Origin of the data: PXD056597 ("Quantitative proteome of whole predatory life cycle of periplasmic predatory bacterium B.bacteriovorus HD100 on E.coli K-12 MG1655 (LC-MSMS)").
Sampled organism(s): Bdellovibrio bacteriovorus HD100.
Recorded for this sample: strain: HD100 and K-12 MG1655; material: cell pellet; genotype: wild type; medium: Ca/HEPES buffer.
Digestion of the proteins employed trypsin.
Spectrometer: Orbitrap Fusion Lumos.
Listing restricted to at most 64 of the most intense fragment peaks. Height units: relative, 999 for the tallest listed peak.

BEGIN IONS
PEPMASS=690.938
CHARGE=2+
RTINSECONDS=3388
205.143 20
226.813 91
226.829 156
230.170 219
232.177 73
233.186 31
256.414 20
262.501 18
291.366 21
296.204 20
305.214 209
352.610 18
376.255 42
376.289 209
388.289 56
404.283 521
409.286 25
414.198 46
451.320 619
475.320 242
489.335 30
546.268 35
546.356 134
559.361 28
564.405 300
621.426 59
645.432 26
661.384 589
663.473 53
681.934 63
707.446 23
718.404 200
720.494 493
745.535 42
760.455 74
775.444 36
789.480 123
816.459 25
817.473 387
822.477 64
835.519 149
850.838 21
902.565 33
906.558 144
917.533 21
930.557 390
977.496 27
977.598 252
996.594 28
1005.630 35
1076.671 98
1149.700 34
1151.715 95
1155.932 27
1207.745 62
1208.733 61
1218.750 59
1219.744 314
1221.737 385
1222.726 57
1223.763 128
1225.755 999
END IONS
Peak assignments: 451.320 -> y1 | 404.283 -> b1 | 930.557 -> b6 | 817.473 -> b5 | 564.405 -> y2 | 977.598 -> y6 | 475.320 -> b2 | 305.214 -> cleaved tag | 376.289 -> a1 | 718.404 -> b4 | 906.558 -> y5 | 789.480 -> a5 | 681.934 -> precursor-H2O++ | 663.473 -> y3 | 414.198 -> internal AQDV | 902.565 -> a6
Candidates, best first:
* [+304.2071]-VAQDVIK[+304.2071] (probable)
Modifications: a TMTpro tag on the N-terminus and a TMTpro tag on K7
Formula: C50[13C]14H111N11[15N]4O17
Theoretical neutral mass: 1379.8633 Da
Intensity explained: 43%
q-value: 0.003
From protein: Efflux transporter (nolG, Q6MIU0)
Location: 296-302
Residues whose order the peaks leave open: Q3-D4